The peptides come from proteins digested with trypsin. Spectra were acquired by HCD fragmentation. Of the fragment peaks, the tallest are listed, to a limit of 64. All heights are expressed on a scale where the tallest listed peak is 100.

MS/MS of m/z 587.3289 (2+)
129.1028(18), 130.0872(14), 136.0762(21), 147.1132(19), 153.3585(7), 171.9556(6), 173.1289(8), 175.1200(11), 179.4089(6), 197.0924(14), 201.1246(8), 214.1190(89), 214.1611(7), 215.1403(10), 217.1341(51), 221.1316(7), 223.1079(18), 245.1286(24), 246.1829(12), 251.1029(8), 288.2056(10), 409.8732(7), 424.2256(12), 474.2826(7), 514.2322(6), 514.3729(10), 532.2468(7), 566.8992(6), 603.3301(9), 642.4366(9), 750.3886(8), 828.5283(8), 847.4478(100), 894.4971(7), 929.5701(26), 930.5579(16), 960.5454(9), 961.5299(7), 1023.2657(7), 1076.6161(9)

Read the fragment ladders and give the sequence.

The neutral mass of the precursor (m/z 587.3289, 2+) is 1172.643 Da.

Start at 19.018 (water plus a proton) and follow the y series from the C-terminus:
y1 175.1200: +156.1022 = R
y2 288.2056: +113.0856 = L/I
y3 474.2826: +186.0770 = W
y4 603.3301: +129.0475 = E
y5 750.3886: +147.0585 = F
y6 847.4478: +97.0592 = P
y7 960.5454: +113.0976 = L/I
From the last y ion up to MH+: 213.11 = a gap that fits G + R, or N + V (order open)

The steps fix <213.11>LPFEWLR, where a mass stands for residues that they leave open. L = Leu or Ile.

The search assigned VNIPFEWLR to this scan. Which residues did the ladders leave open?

213.11 = VN (calculated 213.111)
Whole peptide: calculated 1172.634 Da, measured 1172.643.

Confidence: 0.99
Explained peaks:
  175.1200 y1
  288.2056 y2
  474.2826 y3
  603.3301 y4
  750.3886 y5
  847.4478 y6
  424.2256 y6++
  960.5454 y7
  214.1190 b2
  197.0924 b2-NH3
  217.1341 int. PF-CO
  245.1286 int. PF